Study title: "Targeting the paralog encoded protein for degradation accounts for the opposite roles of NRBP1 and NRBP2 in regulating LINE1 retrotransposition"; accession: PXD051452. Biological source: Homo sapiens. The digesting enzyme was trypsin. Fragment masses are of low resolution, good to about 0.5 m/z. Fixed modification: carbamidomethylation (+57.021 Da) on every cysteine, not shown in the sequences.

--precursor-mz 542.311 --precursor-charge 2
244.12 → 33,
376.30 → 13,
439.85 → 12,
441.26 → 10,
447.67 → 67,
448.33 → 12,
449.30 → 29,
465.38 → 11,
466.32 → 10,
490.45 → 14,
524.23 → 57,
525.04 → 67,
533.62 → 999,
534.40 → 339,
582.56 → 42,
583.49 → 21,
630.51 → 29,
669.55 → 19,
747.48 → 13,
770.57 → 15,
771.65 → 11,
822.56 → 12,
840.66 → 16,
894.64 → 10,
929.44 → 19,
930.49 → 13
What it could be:
1) QGQTSPIKPK: 99%
Modifications: none | Matched intensity: 58% | Bond coverage: 2 of 9 | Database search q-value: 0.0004 | Protein's organism: Homo sapiens | Measured neutral mass: 1082.607 Da | Residues the ladder does not order: Q1-S5, P6-K8, P9-K10
Peaks accounted for: 244.12 y2 | 533.62 prec-H2O++ | 582.56 y5 | 583.49 y5 isotope